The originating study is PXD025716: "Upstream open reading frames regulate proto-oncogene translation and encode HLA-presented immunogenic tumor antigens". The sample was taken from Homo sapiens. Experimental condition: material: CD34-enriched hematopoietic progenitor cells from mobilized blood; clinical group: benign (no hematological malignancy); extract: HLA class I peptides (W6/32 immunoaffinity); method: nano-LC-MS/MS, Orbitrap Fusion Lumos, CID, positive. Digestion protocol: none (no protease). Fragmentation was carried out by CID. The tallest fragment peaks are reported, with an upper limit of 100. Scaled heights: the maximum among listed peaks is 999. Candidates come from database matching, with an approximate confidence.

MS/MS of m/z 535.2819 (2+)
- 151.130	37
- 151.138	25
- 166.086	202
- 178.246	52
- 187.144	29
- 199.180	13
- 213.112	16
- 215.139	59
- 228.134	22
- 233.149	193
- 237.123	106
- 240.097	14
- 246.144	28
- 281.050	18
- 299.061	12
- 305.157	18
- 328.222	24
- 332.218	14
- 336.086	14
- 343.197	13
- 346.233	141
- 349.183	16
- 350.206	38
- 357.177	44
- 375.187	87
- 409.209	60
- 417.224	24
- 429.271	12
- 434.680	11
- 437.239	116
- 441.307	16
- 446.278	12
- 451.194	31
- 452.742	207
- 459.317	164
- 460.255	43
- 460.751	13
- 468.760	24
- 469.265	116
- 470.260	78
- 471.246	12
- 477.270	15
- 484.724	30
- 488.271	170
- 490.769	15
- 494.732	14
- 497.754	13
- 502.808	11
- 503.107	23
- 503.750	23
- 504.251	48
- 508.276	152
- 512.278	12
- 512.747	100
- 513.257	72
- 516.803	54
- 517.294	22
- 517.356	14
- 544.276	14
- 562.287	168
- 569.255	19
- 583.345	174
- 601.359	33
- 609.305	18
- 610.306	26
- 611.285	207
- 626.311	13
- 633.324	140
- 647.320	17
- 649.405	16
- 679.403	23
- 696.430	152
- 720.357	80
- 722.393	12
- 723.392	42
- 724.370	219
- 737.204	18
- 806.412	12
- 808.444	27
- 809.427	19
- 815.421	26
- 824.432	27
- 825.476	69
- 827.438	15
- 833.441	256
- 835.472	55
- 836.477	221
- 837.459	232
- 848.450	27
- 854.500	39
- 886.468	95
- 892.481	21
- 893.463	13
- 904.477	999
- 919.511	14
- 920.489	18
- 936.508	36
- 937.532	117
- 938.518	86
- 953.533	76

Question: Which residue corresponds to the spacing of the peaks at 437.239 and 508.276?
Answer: Here the gap is 71.037, a match for alanine (A) with its residue mass of 71.037.

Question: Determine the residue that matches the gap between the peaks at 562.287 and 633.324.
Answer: The match is alanine (A): gap 71.037, residue mass 71.037.

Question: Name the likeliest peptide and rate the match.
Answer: YPTSIASLAF
P(correct): 0.98

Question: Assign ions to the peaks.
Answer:
904.477: b9
833.441: b8
166.086: y1
562.287: b5
508.276: y5
633.324: b6
437.239: y4
237.123: y2
886.468: b9-H2O
720.357: b7
350.206: y3
544.276: b5-H2O
343.197: int. ASLA
Likely co-fragmented peptide: LLNEILEQV, charge 2, m/z 535.81; its peaks: y2 246.144, y3 375.187, b4 470.260, y4 488.271, b5 583.345, y5 601.359, b6 696.430, b7 825.476, b8 953.533